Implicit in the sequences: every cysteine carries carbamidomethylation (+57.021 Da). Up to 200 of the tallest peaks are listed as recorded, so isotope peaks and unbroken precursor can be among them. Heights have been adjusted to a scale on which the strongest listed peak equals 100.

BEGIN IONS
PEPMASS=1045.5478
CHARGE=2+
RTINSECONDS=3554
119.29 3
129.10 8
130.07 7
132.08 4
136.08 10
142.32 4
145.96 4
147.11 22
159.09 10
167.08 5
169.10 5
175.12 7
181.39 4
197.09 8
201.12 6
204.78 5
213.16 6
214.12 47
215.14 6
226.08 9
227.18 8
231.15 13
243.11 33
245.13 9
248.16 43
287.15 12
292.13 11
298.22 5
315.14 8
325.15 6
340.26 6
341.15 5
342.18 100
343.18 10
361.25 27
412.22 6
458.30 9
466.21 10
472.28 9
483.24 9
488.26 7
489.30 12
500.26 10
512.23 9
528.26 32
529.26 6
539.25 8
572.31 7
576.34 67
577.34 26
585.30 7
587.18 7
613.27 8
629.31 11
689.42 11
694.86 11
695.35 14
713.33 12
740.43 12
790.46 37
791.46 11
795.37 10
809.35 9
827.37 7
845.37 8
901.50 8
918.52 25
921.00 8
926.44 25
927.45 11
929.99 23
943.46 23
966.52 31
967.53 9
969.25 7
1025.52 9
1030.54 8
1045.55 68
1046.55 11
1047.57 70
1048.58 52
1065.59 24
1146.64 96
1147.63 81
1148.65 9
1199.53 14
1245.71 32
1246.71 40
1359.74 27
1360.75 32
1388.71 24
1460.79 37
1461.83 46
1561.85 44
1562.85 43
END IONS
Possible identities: {"VNQWTTNVVEQTLSQLTK at M+1": 0.90}
Mods: none | Molecular formula: C91H149N25O31 | Calculated monoisotopic mass: 2088.0851 Da | Matched intensity: 71% | Bond coverage: 16 of 17
Assigned peaks: y1-H2O (129.10), y1 (147.11), immonium W (159.09), b2-NH3 (197.09), int LS (201.12), b2 (214.12), int TL (215.14), int NQ (243.11), y2 (248.16), int QW-CO (287.15), int QW (315.14), b3-NH3 (325.15), b3 (342.18), b3+i (343.18), y3 (361.25), y4-NH3 (472.28), y4 (489.30), a4 (500.26), b4 (528.26), b4+i (529.26), y5 (576.34), y5+i (577.34), b5 (629.31), y6 (689.42), b6-NH3 (713.33), y7 (790.46), y7+i (791.46), b7-NH3 (827.37), y8-NH3 (901.50), y8 (918.52), b8-NH3 (926.44), b8-NH3+i (927.45), y16-NH3^2 (929.99), b8 (943.46), b9-NH3 (1025.52), y9-NH3 (1030.54), y9 (1047.57), y9+i (1048.58), y10 (1146.64), y10+i (1147.63), y10+2i (1148.65), y11 (1245.71), y11+i (1246.71), y12 (1359.74), y12+i (1360.75), y13 (1460.79), y14 (1561.85), y14+i (1562.85)

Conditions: The sample comes from Homo sapiens. Protease: trypsin. Note that fragmentation was by HCD.